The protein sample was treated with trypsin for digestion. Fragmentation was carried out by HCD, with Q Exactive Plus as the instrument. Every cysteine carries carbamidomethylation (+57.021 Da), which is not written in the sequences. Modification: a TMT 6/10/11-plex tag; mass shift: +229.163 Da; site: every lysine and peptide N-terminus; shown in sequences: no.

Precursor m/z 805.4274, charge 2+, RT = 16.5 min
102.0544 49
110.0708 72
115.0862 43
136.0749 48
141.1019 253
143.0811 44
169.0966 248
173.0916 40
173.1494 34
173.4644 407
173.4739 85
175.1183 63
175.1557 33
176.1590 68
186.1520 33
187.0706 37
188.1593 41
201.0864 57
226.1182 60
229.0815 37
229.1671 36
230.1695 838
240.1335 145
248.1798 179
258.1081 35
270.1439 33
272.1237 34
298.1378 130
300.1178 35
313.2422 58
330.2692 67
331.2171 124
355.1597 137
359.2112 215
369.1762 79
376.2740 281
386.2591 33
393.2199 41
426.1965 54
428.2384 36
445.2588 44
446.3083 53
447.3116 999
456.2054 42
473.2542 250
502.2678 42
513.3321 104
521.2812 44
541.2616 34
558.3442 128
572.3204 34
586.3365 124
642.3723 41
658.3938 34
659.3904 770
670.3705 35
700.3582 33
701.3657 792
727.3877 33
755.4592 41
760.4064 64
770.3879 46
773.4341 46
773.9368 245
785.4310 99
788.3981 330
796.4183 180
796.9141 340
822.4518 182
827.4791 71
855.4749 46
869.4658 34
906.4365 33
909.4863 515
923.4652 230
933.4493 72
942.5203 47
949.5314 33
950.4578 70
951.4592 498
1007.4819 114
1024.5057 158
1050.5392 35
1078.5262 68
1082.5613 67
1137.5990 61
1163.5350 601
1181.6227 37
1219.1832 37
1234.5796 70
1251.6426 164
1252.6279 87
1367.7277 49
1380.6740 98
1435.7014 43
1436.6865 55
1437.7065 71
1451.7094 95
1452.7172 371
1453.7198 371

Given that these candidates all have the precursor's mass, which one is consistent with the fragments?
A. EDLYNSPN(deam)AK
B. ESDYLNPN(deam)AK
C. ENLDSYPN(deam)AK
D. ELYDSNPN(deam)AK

Best fit: C

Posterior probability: 0.99
Ions assigned:
ion	m/z
immonium E	102.0544
immonium Y	136.0749
internal N(deam)A	187.0706
cleaved tag	230.1695
a1	331.2171
b1	359.2112
y1	376.2740
a2	445.2588
y2	447.3116
b2	473.2542
a3	558.3442
b3	586.3365
y4-NH3	642.3723
y4	659.3904
b4	701.3657
a5	760.4064
b5-H2O	770.3879
b5	788.3981
parent-H2O++	796.4183
parent-NH3++	796.9141
y5	822.4518
y6	909.4863
a6	923.4652
b6-H2O	933.4493
b6	951.4592
y7-NH3	1007.4819
y7	1024.5057
y8	1137.5990
b8	1163.5350
b9	1234.5796
y9	1251.6426